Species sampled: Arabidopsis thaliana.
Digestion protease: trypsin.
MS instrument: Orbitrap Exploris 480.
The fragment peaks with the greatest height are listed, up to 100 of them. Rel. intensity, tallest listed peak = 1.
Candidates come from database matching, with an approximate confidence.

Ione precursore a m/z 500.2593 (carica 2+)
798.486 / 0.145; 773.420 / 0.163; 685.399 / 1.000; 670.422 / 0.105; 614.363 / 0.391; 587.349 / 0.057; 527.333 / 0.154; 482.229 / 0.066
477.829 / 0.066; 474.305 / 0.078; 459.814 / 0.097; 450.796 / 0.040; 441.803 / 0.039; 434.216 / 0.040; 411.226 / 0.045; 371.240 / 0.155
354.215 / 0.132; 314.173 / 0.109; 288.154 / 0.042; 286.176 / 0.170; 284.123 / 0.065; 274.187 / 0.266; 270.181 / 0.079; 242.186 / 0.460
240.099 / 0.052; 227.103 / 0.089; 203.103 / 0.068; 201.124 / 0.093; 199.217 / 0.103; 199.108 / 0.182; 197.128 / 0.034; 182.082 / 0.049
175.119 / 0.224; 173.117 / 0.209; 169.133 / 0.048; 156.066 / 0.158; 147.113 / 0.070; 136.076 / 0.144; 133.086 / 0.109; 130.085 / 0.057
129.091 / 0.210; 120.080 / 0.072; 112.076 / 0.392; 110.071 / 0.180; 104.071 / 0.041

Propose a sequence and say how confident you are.
[+26.0157]-EAGEVVDVR
Estimated confidence: 90%

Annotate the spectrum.
y2 (274.187), y1 (175.119), a2 (199.108), y7 (773.420), b1 (156.066), b2 (227.103), b3 (284.123), y5 (587.349)

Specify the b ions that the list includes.
b1, b2 and b3.

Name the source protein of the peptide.
Nucleolin 1 (NUCL1, Q9FVQ1), residues 319 to 327 (shared; other genes: 6).

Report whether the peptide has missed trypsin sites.
None present.